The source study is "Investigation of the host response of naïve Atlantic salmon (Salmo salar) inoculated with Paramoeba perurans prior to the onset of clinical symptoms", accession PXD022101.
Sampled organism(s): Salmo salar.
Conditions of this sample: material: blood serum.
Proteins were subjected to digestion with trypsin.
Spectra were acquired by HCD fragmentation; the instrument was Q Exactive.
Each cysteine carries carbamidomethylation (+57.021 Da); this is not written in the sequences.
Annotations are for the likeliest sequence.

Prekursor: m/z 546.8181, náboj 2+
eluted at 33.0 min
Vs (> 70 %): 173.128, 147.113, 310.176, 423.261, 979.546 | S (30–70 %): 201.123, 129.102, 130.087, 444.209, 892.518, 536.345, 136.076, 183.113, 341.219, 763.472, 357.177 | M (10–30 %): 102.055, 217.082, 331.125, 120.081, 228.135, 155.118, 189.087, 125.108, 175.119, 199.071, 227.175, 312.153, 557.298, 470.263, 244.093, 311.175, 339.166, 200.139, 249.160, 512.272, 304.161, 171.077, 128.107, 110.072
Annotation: 147.113 -> y1, 310.176 -> y2, 423.261 -> y3, 536.345 -> y4, 763.472 -> y6, 892.518 -> y7, 979.546 -> y8, 201.123 -> b2, 444.209 -> b4, 557.298 -> b5, 129.102 -> y1-H2O, 130.087 -> y1-NH3, 183.113 -> b2-H2O, 312.153 -> b3-H2O, 173.128 -> a2, 189.087 -> int SE-CO, 199.071 -> int SE-H2O, 200.139 -> int NI-CO, 217.082 -> int SE, 227.175 -> int II, 228.135 -> int NI, 244.093 -> int EN, 331.125 -> int SEN, 339.166 -> int ENI-H2O, 341.219 -> int NII, 357.177 -> int ENI, 470.263 -> int ENII, 102.055 -> immonium E, 136.076 -> immonium Y
Top hit: LSENIILYK, 0.99
Monoisotopic mass: 1091.6227 Da
Mass error: -0.9 ppm
Organism: Salmo salar
Measured neutral mass: 1091.622 Da
Residues the ladder does not order: none